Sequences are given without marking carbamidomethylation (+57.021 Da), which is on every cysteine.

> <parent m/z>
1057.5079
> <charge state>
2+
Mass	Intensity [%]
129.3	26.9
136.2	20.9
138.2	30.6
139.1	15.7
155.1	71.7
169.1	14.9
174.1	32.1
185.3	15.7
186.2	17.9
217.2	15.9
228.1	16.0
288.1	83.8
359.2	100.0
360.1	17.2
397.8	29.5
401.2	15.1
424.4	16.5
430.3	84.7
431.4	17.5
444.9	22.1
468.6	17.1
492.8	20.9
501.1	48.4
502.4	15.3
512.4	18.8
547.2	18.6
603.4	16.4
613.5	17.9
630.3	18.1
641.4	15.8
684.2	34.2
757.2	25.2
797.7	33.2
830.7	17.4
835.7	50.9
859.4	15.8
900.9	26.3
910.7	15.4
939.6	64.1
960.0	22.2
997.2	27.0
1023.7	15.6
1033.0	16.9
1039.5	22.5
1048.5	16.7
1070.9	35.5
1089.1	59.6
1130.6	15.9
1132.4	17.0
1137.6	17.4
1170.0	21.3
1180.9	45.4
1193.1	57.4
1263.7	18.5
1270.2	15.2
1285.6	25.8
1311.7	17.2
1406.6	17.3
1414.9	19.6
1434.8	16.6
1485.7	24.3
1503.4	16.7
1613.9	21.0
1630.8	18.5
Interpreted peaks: 613.5 (y(5)) | 684.2 (y(6)) | 797.7 (y(7)) | 910.7 (y(8)) | 1023.7 (y(9)) | 1137.6 (y(10)) | 1613.9 (y(14)) | 359.2 (b(3)) | 430.3 (b(4)) | 501.1 (b(5)) | 630.3 (b(6)) | 129.3 (y(1)-H2O) | 512.4 (y(4) or y(9)++) | 1048.5 (p-H2O++) | 136.2 (imm(Y)) | 360.1 (b(3) isotope) | 431.4 (b(4) isotope)
Rank 1: M(ox)NPAAEAEFNILLATDSYK
How sure: 99%
Mods: oxidation on M1; Calculated monoisotopic mass: 2113.0038 Da; Mass error: -1.2 ppm; Share of listed intensity explained: 30%; Bonds covered: 10 of 18; Protein: Nicotinamide phosphoribosyltransferase (NAMPT, P43490); Residues: 1-19; Protein's organism: Homo sapiens; Measured neutral mass: 2113.001 Da; Stretches of unproven order: M1-P3, A7-F9, T15-K19

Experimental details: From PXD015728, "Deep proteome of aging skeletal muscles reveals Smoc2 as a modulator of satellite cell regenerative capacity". Sample: Homo sapiens. The digesting enzyme was trypsin. Instrument = Orbitrap Fusion Lumos. Expect fragment mass errors of up to 0.5 m/z.